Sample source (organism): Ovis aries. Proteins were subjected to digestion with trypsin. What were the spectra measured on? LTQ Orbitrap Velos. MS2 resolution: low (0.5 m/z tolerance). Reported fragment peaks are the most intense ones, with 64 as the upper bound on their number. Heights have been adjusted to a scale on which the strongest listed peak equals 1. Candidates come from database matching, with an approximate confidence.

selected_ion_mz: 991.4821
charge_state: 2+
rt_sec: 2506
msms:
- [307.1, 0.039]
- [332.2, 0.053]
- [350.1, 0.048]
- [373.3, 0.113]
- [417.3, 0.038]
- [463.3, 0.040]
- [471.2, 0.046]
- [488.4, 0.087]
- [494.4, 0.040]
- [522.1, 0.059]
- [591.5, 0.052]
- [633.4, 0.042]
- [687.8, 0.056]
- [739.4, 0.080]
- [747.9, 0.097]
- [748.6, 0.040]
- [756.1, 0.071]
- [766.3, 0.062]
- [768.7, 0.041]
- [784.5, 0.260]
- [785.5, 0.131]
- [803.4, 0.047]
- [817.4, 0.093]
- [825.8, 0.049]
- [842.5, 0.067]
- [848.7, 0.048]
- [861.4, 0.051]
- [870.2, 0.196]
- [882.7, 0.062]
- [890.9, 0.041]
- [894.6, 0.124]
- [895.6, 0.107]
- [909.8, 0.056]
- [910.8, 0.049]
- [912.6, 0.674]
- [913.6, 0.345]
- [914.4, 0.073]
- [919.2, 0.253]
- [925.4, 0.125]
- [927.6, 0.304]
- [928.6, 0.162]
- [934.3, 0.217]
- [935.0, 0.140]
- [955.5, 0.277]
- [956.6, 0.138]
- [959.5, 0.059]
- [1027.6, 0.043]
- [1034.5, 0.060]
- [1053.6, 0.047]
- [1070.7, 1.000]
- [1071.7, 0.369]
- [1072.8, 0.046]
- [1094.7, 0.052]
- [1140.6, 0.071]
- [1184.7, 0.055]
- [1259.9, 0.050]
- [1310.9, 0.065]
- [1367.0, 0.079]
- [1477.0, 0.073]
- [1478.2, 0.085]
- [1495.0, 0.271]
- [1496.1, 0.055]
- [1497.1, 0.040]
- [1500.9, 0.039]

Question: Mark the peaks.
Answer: 912.6: y_9, 1027.6: y_10, 1140.6: y_11, 1310.9: y_13, 1495.0: y_15, 747.9: y_15²⁺, 934.3: y_18²⁺, 332.2: b_3, 488.4: b_4, 842.5: b_8, 955.5: b_9, 1070.7: b_10, 591.5: y_7-H2O, 894.6: y_9-H2O, 1477.0: y_15-H2O, 471.2: b_4-NH3, 1053.6: b_10-NH3, 1500.9: b_14-NH3, 927.6: a_9, 913.6: y_9+i, 956.6: b_9+i, 1071.7: b_10+i, 1496.1: y_15+i

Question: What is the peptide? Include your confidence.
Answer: DSERPSGILDRFSGSSSGK (confidence 0.99)

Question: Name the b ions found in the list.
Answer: b3, b4, b8, b9 and b10.

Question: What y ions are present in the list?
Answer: y9, y10, y11, y13, y15 and y18.